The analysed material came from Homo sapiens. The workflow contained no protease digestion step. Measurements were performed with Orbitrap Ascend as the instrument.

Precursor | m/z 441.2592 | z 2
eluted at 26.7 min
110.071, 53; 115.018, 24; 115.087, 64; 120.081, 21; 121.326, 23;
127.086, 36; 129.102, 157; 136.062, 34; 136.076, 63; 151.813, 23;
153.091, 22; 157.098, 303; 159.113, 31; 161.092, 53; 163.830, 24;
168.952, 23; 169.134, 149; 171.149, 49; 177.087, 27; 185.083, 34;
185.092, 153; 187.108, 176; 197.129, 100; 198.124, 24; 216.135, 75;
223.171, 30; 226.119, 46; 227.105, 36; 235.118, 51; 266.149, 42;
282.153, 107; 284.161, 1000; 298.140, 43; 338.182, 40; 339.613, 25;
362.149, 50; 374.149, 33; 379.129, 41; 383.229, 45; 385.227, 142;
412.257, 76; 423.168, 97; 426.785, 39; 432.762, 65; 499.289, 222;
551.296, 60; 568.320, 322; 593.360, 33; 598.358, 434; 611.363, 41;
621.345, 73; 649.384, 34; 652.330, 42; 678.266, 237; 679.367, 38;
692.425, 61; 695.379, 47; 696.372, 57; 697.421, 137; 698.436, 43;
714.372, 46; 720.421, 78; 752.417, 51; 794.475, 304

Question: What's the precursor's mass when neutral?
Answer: It comes to 880.504 Da, via (m/z − 1.00728) × 2.

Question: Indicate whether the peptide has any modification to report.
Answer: No modifications to list.

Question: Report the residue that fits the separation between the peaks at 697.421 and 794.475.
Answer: The two peaks differ by 97.054; this matches proline (P), residue mass 97.053.

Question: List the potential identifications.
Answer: SPVVSKPPA, confident

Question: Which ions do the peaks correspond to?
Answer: y2 (187.108); y4 (412.257); y5 (499.289); y7 (697.421); y8 (794.475); b2 (185.092); b3 (284.161); b4 (383.229); b6 (598.358); b3-H2O (266.149); a2 (157.098); internal PV-CO (169.134); internal PV (197.129); internal SK-H2O (198.124); internal SK (216.135)

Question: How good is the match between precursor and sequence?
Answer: Referenced to the computed m/z of 441.2582, the error is +2.3 ppm.

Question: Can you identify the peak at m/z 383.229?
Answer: m/z 383.229 is identified as b4, representing the first 4 residues (SPVV), charge 1+.

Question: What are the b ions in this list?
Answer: b2, b3, b4 and b6.

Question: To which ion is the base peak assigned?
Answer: m/z 284.161 is assigned as b3, that is, the first 3 residues (SPV), charge 1+.